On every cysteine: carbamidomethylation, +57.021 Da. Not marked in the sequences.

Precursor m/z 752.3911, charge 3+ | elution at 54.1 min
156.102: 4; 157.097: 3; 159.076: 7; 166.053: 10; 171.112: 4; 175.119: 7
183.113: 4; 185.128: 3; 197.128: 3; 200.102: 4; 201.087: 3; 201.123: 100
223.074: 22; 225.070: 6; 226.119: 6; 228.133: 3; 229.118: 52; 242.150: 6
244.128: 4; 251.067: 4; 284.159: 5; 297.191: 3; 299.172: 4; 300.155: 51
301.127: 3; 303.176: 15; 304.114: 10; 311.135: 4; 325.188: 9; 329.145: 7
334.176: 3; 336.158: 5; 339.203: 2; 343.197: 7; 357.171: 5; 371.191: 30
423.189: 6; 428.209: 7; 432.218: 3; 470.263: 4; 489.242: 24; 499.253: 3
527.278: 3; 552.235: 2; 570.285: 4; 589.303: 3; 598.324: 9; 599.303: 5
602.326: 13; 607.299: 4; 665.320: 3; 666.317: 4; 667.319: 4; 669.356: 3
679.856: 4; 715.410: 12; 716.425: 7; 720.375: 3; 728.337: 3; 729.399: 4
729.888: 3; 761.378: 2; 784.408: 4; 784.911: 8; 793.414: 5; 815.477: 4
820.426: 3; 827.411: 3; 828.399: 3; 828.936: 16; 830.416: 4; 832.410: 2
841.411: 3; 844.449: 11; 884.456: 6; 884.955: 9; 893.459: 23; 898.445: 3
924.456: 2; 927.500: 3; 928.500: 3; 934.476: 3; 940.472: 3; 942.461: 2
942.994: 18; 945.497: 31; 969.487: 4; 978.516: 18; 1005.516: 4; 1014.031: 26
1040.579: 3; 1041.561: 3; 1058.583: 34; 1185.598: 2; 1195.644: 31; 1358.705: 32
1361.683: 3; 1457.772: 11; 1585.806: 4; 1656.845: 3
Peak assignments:
| m/z | ion |
|---|---|
| 175.12 | y1 +R |
| 303.18 | y2 +Q |
| 432.22 | y3 +E |
| 489.24 | y4 +G |
| 602.33 | y5 +L |
| 715.41 | y6 +L |
| 844.45 | y7 +E |
| 945.50 | y8 +T |
| 1058.58 | y9 +L |
| 1195.64 | y10 +H |
| 598.32 | y10++ |
| 1358.71 | y11 +Y |
| 679.86 | y11++ |
| 1457.77 | y12 +V |
| 793.41 | y13++ +Q |
| 828.94 | y14++ +A |
| 893.46 | y15++ +E |
| 942.99 | y16++ +V |
| 978.52 | y17++ +A |
| 1014.03 | y18++ +A |
| 229.12 | b2 +DI |
| 300.16 | b3 +A |
| 371.19 | b4 +A |
| 470.26 | b5 +V |
| 599.30 | b6 +E |
| 1040.58 | y9-H2O |
| 1041.56 | y9-NH3 |
| 784.41 | y13-H2O++ |
| 784.91 | y13-NH3++ |
| 820.43 | y14-NH3++ |
| 884.46 | y15-H2O++ |
| 884.96 | y15-NH3++ |
| 934.48 | y16-NH3++ |
| 1005.52 | y18-NH3++ |
| 201.12 | a2 |
| 343.20 | a4 |
| 171.11 | AV internal |
| 185.13 | IA internal |
| 200.10 | AQ internal |
| 201.09 | EA internal |
| 228.13 | QV internal |
| 242.15 | AAV internal |
| 299.17 | AQV internal |
| 301.13 | YH internal |
| 311.14 | EAQ-H2O internal |
| 329.15 | EAQ internal |
Peptide call: DIAAVEAQVYHLTELLGEQR
Match confidence: near certain
Modified residues: none | Molecular formula: C99H159N27O33 | Monoisotopic mass: 2254.1594 Da | Precursor error: -3.5 ppm | Bonds covered: 18 of 19 | From protein: Matrin-type domain-containing protein (PMEA_00009168, A0AAU9WNS0)

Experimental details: Species: Pocillopora acuta. The sample: material: whole larvae (pool of 10); time: planula larva. Proteins were proteolysed with trypsin. Data were collected with HCD fragmentation on Q Exactive HF.